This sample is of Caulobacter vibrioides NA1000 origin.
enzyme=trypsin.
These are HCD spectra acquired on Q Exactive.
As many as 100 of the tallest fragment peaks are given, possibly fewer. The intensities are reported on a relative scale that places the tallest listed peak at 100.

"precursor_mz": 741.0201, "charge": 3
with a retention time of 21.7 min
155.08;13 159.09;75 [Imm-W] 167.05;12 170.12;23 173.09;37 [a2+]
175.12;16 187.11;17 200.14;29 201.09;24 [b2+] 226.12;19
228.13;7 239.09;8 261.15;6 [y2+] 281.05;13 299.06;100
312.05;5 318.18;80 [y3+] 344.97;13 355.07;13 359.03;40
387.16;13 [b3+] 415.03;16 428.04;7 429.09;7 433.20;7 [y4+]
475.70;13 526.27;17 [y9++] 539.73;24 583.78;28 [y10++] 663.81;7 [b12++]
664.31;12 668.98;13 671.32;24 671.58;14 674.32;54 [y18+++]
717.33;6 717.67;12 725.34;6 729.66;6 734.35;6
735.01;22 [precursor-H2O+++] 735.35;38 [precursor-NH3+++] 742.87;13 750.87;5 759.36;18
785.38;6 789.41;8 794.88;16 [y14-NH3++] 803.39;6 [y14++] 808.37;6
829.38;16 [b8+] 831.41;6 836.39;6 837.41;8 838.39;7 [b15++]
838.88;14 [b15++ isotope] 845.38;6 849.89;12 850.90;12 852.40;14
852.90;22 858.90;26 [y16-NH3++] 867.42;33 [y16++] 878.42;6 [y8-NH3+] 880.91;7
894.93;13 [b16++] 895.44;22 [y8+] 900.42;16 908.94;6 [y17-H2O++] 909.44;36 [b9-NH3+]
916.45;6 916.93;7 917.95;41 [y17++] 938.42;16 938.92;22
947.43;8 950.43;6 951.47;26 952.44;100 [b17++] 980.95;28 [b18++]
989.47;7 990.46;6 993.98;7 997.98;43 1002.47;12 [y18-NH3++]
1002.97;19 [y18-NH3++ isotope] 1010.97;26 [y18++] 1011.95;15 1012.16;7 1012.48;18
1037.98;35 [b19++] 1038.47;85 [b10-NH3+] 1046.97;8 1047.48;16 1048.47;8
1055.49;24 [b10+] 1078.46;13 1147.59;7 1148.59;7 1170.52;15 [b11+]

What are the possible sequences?
AEWTGAGRPEDRFAMIDGNK
Certainty: almost certain